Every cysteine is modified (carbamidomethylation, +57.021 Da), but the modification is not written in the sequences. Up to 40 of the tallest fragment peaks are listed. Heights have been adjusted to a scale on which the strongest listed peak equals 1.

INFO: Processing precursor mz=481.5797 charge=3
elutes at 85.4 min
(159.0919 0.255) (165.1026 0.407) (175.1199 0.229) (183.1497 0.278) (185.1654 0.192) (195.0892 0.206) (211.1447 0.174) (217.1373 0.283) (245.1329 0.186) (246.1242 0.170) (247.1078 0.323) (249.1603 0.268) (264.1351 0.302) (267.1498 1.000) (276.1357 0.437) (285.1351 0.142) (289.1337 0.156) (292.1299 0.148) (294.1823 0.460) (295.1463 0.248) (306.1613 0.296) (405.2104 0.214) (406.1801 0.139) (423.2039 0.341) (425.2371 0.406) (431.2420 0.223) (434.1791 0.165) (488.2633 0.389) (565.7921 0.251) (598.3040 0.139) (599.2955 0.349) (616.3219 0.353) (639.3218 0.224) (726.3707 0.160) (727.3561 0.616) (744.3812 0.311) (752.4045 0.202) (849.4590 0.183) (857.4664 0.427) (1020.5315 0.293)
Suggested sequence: FFQYLQQGHFK
Probability correct: 99%
Modified residues: none
Elemental formula: C71H95N17O16
Monoisotopic mass: 1441.7143 Da
Intensity explained: 55%
Precursor neutral mass: 1441.717 Da
Peptide ends: one end was not made by the enzyme
Order not shown by the fragments: F10-K11
Ions assigned: [(267.15, "a2"), (727.36, "y6-17"), (294.18, "y2"), (276.14, "internal FQ"), (857.47, "y7"), (488.26, "y4"), (616.32, "y5"), (599.30, "y5-17"), (423.20, "b3"), (744.38, "y6"), (264.14, "internal QY-28"), (1020.53, "y8"), (295.15, "b2"), (431.24, "y3"), (195.09, "internal GH"), (292.13, "internal QY"), (285.14, "internal HF"), (406.18, "b3-17")]

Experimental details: The sample under study is from Bombyx mori. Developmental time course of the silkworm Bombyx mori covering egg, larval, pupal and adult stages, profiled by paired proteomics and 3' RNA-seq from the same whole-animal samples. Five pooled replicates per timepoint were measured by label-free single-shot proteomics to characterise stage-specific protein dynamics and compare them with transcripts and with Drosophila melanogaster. Peptides were produced with trypsin as the protease. The instrument in this experiment was Orbitrap Exploris 480; ions were fragmented by HCD.